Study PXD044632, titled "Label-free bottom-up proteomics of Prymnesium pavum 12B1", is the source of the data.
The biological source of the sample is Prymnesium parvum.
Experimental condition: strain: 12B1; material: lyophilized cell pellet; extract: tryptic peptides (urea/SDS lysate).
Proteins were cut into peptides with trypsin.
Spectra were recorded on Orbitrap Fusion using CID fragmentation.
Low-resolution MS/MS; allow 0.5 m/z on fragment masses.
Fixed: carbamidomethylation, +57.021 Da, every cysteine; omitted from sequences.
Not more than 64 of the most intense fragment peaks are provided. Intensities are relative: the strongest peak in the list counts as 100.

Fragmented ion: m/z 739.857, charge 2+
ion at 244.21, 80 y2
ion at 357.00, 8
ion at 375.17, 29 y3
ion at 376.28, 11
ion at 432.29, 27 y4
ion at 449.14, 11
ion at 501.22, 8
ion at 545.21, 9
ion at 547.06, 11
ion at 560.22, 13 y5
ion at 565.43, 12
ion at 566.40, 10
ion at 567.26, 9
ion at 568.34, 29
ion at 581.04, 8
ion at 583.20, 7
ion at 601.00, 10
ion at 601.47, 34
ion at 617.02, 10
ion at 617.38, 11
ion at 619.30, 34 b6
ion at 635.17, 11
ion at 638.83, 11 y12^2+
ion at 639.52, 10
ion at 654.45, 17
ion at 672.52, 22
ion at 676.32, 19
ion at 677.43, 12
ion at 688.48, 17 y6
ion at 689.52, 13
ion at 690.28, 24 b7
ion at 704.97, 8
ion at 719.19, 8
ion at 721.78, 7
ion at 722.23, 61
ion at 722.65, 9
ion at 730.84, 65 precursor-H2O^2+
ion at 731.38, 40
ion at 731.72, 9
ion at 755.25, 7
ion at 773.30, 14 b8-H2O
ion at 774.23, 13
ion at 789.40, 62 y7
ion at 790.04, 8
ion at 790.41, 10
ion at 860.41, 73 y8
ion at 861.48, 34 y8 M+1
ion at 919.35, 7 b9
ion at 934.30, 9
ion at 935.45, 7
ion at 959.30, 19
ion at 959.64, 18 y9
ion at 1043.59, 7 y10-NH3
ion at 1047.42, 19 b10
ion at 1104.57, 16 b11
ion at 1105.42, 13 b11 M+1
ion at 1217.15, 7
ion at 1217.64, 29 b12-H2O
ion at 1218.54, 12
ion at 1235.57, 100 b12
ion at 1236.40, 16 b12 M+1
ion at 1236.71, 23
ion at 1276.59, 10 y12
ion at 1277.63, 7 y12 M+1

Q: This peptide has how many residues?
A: It contains 14 residues.

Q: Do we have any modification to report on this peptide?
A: Negative.

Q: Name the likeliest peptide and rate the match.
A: TTSETVATQQGMPK - 99%